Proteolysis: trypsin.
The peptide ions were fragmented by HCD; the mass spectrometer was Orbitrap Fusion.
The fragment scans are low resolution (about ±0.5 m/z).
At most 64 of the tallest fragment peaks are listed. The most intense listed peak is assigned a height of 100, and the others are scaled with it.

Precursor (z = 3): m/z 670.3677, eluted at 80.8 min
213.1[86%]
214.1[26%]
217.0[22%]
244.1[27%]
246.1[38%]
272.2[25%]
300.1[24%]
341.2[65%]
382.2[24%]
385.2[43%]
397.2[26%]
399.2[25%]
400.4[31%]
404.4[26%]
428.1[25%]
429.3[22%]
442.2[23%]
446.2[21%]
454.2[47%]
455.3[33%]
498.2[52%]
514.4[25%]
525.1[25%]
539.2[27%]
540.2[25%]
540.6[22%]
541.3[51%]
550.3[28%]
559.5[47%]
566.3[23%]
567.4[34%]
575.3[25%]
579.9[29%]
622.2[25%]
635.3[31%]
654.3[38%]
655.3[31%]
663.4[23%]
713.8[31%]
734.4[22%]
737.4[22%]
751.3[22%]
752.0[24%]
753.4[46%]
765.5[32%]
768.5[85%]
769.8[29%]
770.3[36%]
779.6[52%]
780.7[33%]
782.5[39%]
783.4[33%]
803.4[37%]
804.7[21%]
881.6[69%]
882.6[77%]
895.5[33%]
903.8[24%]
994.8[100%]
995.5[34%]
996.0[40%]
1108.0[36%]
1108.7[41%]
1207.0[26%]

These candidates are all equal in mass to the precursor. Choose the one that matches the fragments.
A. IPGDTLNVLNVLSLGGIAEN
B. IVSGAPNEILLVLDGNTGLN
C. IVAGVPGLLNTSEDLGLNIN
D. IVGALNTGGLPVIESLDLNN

(B)
Tally of matched b and y ions: 1 for A, 13 for B, 3 for C and 5 for D.

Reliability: secure
Ion assignments: b2 (213.1), y2 (246.1), a3 (272.2), b3 (300.1), y4 (404.4), b5 (428.1), b10++ (498.2), y6 (575.3), b15-H2O++ (737.4), b8-NH3 (751.3), b8 (768.5), y8 (803.4), b9 (881.6), b18++ (882.6), b10 (994.8)